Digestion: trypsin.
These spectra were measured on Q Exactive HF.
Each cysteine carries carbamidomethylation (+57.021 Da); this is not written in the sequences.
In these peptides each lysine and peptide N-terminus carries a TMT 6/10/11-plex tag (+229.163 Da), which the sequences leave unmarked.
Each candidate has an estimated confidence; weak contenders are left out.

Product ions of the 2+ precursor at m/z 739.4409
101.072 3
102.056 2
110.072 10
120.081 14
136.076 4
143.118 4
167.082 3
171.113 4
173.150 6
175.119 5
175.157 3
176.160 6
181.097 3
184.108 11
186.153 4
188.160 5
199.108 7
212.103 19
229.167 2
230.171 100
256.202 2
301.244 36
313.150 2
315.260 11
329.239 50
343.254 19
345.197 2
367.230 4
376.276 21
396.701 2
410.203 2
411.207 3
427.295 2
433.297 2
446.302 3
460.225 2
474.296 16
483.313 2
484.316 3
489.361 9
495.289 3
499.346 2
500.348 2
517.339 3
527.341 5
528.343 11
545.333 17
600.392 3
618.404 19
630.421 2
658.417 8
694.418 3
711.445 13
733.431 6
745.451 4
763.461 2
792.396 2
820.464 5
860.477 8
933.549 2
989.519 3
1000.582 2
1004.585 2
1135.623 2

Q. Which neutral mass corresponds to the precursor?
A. 1476.867 Da, found by subtracting 1.00728 from the m/z and multiplying the difference by 2.

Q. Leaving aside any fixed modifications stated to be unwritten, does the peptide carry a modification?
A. Yes - deamidation on N6.

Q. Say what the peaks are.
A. 376.276: y1 | 489.361: y2 | 618.404: y3 | 733.431: y4 | 820.464: y5 | 933.549: y6 | 1004.585: y7 | 1135.623: y8 | 343.254: b1 | 474.296: b2 | 545.333: b3 | 658.417: b4 | 745.451: b5 | 860.477: b6 | 989.519: b7 | 600.392: y3-18 | 315.260: a1 | 446.302: a2 | 517.339: a3 | 630.421: a4 | 102.056: imm. E | 230.171: cleaved tag

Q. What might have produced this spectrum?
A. LMALSN(+0.98)EIK
Certainty: confident, 99%

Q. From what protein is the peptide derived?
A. Myomesin 2 (Myom2, Q14BI5), residues 1004 to 1012.

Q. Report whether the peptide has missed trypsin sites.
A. The peptide contains none.

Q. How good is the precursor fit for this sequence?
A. m/z (calc) = 739.4387; error = +3.0 ppm.

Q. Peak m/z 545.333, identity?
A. The ion observed at m/z 545.333 is b3. It represents the first 3 residues (LMA), charge 1+.